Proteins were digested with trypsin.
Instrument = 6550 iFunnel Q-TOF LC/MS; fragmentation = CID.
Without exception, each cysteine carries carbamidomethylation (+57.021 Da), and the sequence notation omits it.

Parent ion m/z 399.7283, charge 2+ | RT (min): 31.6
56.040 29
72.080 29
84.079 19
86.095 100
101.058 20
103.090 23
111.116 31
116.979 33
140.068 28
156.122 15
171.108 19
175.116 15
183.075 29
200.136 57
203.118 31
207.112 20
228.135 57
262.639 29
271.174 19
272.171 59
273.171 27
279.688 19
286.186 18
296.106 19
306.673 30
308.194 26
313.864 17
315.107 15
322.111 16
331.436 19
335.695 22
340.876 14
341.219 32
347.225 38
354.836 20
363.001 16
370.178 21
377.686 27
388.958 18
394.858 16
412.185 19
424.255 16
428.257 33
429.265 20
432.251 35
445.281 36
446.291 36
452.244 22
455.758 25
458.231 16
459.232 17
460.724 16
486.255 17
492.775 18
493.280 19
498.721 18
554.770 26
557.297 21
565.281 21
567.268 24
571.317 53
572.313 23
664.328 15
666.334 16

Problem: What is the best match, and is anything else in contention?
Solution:
1. NLLADPR, probable, 85%

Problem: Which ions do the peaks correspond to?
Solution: imm(L/I) 86.095, y1 175.116, a2 200.136, b2 228.135, y2 272.171, b3 341.219, y3-NH3 370.178, y4 458.231, y5 571.317

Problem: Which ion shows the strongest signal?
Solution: Ion: imm(L/I). m/z: 86.095. Corresponds to the immonium ion of leucine or isoleucine.

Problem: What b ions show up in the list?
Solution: b2 and b3.

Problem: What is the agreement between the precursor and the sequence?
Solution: Calculation gives m/z 399.7271, hence an error of +3.1 ppm.

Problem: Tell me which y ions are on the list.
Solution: y1, y2, y4 and y5.